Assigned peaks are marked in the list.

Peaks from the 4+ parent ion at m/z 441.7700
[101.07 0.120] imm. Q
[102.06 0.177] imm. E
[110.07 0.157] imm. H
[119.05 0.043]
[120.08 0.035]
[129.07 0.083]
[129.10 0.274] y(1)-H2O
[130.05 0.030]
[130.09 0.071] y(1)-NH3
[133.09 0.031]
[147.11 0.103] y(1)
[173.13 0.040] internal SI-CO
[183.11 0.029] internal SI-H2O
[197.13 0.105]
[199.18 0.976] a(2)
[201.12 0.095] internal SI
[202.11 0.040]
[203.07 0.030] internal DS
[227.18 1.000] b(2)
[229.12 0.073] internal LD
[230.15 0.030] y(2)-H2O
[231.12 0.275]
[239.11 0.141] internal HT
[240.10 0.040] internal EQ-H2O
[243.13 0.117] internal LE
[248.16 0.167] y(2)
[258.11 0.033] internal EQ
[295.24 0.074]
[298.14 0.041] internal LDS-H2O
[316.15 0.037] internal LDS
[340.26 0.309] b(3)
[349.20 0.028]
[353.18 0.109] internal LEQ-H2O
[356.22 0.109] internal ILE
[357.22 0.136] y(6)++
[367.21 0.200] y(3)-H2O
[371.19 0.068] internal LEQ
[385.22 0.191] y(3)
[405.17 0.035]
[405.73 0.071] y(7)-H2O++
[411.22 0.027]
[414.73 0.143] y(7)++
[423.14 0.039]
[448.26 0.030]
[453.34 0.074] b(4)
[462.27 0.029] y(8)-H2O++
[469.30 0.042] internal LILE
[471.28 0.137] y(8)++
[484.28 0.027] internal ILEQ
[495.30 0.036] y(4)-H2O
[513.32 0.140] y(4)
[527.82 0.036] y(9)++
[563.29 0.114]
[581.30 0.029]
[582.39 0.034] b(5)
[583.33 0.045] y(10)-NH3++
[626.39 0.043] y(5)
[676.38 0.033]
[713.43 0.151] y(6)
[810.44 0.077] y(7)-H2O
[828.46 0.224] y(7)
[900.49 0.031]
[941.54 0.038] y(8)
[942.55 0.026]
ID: LLILEQLLDSIKHTK
Estimated probability: 99%
Could also be: none close
Modifications: none
Monoisotopic mass: 1763.0557 Da
Precursor error: -2.7 ppm
Share of listed intensity explained: 85%
Protein match: HEAT repeat-containing protein 5A (HEATR5A, Q86XA9)
Protein positions: 799-813
Taxon: Homo sapiens
Order not fixed by the main ion series: none

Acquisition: Taxonomy: Homo sapiens. Experimental condition: material: primary fibroblasts; treatment: untreated control; extract: cytoplasmic fraction; method: LC-MS/MS data-dependent, Q Exactive, label-free. Digestion of the proteins employed trypsin. MS/MS fragmentation: HCD.